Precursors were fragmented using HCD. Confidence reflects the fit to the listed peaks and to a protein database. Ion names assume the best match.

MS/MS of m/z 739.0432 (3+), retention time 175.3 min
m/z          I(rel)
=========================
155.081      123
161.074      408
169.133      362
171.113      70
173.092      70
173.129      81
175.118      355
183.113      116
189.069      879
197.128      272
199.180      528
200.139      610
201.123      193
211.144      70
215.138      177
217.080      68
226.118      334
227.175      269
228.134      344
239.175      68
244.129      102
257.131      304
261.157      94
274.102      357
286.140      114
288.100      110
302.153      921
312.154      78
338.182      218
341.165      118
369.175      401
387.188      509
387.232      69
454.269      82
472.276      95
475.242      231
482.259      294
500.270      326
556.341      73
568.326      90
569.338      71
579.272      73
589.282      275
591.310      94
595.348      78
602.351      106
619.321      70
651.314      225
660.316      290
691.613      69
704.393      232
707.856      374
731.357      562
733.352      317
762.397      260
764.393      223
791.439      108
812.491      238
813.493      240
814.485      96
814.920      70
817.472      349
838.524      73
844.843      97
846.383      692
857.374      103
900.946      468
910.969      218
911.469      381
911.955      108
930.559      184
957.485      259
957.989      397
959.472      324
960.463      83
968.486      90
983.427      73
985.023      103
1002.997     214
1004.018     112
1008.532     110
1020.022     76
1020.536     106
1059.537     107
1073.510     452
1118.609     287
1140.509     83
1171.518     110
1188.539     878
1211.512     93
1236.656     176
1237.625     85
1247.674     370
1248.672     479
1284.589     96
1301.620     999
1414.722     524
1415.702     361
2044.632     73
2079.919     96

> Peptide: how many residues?
The peptide has 20 residues.

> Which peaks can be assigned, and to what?
175.118 (y1); 338.182 (y2); 475.242 (y3); 589.282 (y4); 660.316 (y5); 731.357 (y6); 846.383 (y7); 959.472 (y8); 1073.510 (y9); 1188.539 (y10); 1301.620 (y11); 651.314 (y11++); 707.856 (y12++); 764.393 (y13++); 814.920 (y14++); 900.946 (y16++); 957.485 (y17++); 189.069 (b2); 302.153 (b3); 1171.518 (y10-NH3); 1284.589 (y11-NH3); 161.074 (a2); 171.113 (int LG); 197.128 (int TI-H2O); 199.180 (int LL-CO); 200.139 (int NL-CO); 215.138 (int TI); 217.080 (int DT); 227.175 (int LL); 228.134 (int NL); 274.102 (int GDT); 286.140 (int LGD); 387.188 (int LGDT); 957.989 (y17++ 13C)

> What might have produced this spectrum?
GMLLGDTIILDNLDAANHYR, firm

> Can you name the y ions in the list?
y1, y2, y3, y4, y5, y6, y7, y8, y9, y10, y11, y12, y13, y14, y16 and y17.